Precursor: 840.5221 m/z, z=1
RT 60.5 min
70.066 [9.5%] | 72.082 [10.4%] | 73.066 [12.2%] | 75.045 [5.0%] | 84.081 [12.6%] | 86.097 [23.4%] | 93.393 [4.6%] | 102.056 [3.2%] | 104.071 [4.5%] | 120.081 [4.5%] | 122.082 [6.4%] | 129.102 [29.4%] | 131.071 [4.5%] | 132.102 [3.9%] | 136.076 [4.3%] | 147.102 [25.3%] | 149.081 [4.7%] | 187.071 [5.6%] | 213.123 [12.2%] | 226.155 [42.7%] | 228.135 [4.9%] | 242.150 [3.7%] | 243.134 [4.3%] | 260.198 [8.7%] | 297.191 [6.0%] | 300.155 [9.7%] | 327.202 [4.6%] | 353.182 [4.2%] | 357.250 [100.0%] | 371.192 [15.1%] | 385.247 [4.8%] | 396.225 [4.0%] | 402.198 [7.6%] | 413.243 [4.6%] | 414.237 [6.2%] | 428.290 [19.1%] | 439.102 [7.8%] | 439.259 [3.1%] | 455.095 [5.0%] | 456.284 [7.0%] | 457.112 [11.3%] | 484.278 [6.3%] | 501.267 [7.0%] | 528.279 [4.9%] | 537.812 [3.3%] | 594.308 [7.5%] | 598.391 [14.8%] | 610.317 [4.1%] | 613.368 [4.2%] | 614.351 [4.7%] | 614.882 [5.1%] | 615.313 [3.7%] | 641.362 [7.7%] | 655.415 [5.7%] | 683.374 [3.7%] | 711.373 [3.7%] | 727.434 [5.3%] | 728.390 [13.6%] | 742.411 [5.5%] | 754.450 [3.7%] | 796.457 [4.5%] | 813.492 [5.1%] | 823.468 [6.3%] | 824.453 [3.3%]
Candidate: IEGLAPKL
Probability correct: 99%
PTMs: none | Calculated monoisotopic mass: 839.5117 Da | Error: +3.8 ppm | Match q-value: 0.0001 | Protein: Mitochondrial import receptor subunit TOM5 homolog (TOMM5, Q8N4H5) | Species: Homo sapiens
Fragment matches:
70.066  Imm-P
84.081  Imm-K-NH3
86.097  Imm-L/I
102.056  Imm-E
132.102  y1
242.150  internal GLA
243.134  b2
260.198  y2
297.191  internal APK
300.155  b3
357.250  y3
371.192  internal EGLA
385.247  a4
413.243  b4
428.290  y4
456.284  a5
484.278  b5
598.391  y6
727.434  y7

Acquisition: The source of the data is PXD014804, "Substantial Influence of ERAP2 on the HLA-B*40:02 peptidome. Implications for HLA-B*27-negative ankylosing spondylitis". The sample under study is from Homo sapiens. Measurement was carried out with no protease digestion. Fragmentation by HCD; spectra measured on Q Exactive.